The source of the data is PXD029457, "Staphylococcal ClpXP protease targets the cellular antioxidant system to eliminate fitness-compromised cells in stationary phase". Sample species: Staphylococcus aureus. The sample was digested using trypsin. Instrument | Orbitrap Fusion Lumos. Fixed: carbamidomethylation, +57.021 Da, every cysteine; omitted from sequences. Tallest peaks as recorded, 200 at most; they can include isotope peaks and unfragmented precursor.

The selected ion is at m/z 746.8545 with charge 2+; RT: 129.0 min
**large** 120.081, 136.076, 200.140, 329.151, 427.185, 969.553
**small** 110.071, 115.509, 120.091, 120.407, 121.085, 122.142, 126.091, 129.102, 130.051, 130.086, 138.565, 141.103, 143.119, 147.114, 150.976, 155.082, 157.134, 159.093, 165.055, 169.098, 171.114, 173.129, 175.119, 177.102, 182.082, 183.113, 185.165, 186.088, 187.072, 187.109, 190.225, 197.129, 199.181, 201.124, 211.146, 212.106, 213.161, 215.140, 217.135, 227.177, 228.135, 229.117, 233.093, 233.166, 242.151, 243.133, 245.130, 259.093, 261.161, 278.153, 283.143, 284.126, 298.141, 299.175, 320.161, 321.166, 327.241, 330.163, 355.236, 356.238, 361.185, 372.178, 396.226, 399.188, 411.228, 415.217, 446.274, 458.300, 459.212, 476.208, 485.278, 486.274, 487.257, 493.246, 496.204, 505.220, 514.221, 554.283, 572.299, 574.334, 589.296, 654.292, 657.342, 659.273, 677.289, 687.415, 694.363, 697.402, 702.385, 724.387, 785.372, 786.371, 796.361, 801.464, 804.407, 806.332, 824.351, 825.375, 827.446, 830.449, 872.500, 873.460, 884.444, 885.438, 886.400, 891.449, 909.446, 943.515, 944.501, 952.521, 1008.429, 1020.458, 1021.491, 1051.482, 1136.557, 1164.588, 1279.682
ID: NLPAEESYFLFY
Posterior probability: 0.80
Matched peaks:
ion	m/z
y1	182.082
y2	329.151
b2	228.135
b4	396.226
b9	1051.482
b8-H2O	886.400
a2	200.140
immonium F	120.081
immonium Y	136.076
immonium F isotope	121.085